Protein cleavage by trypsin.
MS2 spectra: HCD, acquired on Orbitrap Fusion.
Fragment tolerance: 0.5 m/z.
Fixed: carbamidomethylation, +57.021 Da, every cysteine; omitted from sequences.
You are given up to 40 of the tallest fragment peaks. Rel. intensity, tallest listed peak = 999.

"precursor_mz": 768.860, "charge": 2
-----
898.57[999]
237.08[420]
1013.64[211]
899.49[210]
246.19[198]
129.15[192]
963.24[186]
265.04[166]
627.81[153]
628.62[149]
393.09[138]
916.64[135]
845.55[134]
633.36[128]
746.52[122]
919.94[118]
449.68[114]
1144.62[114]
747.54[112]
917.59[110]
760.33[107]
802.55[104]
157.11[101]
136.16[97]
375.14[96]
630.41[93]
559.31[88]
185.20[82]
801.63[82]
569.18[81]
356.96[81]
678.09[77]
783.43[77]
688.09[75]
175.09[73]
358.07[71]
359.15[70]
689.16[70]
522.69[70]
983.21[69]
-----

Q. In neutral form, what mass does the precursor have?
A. 1535.705 Da. Working: subtract the proton mass 1.00728 from the m/z, then multiply by 2.

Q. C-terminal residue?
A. R (arginine).

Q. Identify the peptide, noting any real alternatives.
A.
- TYQMDPGNAAEALR, probability 99%

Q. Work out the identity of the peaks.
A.
136.16: Y immonium
157.11: y1-H2O
175.09: y1
237.08: a2
265.04: b2
375.14: b3-H2O
393.09: b3
449.68: y9^2+
559.31: y5
630.41: y6
783.43: y8-H2O
801.63: y8
898.57: y9
899.49: y9 M+1
1013.64: y10
1144.62: y11

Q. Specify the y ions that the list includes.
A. y1, y5, y6, y8, y9, y10 and y11.

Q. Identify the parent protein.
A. Delta-aminolevulinic acid dehydratase (hemB, A0AAX3WFN2), residues 244 to 257.

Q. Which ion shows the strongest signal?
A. m/z 898.57 is due to y9, that is, the last 9 residues (PGNAAEALR), charge 1+.

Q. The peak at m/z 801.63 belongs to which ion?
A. The ion y8 gives the peak at m/z 801.63; it corresponds to the last 8 residues (GNAAEALR), charge 1+.